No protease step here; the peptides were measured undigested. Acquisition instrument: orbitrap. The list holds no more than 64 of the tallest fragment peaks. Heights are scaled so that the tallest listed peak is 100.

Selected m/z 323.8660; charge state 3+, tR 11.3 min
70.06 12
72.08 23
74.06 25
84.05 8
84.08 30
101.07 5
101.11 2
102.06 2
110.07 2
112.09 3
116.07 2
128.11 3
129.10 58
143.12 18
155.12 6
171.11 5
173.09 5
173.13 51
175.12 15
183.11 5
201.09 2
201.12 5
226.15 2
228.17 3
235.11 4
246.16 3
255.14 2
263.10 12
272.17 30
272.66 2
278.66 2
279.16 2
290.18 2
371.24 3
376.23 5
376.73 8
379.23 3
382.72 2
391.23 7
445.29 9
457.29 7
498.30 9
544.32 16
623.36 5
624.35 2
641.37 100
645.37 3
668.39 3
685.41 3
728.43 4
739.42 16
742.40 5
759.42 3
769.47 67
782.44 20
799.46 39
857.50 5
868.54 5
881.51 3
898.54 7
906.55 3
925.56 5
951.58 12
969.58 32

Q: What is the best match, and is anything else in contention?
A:
- TVKPSGKPR, probability 99%

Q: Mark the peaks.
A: 70.06 -> P immonium, 72.08 -> V immonium, 74.06 -> a1, 84.08 -> K-NH3 immonium, 101.11 -> K immonium, 112.09 -> R-NH3 immonium, 173.13 -> a2, 175.12 -> y1, 183.11 -> b2-H2O, 201.12 -> b2, 226.15 -> KP internal, 228.17 -> VK internal, 255.14 -> y2-NH3, 272.17 -> y2, 272.66 -> y5++, 290.18 -> y8+++, 376.23 -> y7-H2O++, 376.73 -> y7-NH3++, 457.29 -> y4, 544.32 -> y5, 623.36 -> y6-H2O, 624.35 -> y6-NH3, 641.37 -> y6, 769.47 -> y7, 868.54 -> y8, 969.58 -> prec